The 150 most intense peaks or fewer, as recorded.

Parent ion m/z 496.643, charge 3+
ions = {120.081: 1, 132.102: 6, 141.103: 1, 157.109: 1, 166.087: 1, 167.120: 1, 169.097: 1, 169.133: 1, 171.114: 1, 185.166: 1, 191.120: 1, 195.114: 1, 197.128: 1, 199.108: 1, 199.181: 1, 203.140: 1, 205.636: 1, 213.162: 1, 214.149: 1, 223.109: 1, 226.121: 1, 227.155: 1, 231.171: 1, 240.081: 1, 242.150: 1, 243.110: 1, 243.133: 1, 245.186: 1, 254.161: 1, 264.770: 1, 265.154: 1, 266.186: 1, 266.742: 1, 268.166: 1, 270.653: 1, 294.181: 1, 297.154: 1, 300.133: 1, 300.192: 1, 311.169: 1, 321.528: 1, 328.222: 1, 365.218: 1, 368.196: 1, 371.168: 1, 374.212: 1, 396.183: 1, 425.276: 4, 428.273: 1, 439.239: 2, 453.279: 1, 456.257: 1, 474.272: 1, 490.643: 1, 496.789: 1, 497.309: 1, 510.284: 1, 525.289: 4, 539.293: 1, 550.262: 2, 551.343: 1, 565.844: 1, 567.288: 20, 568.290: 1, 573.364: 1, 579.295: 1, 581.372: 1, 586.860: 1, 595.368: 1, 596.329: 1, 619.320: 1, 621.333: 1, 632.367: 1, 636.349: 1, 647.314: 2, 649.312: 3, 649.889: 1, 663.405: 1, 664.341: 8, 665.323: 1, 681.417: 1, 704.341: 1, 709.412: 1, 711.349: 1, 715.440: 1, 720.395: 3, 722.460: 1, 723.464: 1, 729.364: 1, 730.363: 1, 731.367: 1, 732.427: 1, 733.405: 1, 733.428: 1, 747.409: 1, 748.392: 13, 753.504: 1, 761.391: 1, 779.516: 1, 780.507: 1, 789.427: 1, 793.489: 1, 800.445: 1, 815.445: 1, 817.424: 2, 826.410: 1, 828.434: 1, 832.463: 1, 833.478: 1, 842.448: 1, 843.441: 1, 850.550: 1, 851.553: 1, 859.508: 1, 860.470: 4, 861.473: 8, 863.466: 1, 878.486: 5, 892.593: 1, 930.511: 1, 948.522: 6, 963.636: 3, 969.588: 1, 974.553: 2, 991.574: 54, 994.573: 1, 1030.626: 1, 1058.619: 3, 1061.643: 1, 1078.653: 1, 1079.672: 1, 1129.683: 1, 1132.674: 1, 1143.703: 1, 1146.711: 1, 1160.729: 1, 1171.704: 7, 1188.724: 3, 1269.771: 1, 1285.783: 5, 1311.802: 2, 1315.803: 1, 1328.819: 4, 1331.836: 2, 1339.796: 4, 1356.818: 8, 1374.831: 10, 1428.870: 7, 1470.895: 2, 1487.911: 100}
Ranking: {"RPRDALPRLLPAL": 0.90}
Modified residues: none
Calculated monoisotopic mass: 1486.9096 Da
Matched intensity: 43%
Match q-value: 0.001
Precursor neutral mass: 1486.907 Da
Ion assignments: precursor at 1487.911, b12 at 1356.818, b10-17 at 1171.704, y1 at 132.102, b11 at 1285.783, a12 at 1328.819, b4 at 525.289, b12-17 at 1339.796, b10 at 1188.724, y9 at 963.636, b9-17 at 1058.619, a10 at 1160.729, b7-17 at 789.427, y3 at 300.192, y7 at 779.516, b6 at 709.412, b5 at 596.329, precursor-18(3+) at 490.643, a6 at 681.417, b3(2+) at 205.636, b2 at 254.161, y8 at 892.593, y10-17 at 1061.643, y10 at 1078.653, y2 at 203.140, b5-17 at 579.295

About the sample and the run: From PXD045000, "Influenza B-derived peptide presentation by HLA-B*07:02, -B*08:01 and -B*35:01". The biological source of the sample is Homo sapiens. Sample details: strain: C1R.B*07:02; material: B-lymphoblastoid cells; genotype: transfected with HLA-B*07:02; treatment: uninfected; extract: HLA class I peptides immunopurified with W6/32 antibody; fraction: pool 3. The peptides went into the measurement without being digested by a protease. Data acquired on Q Exactive.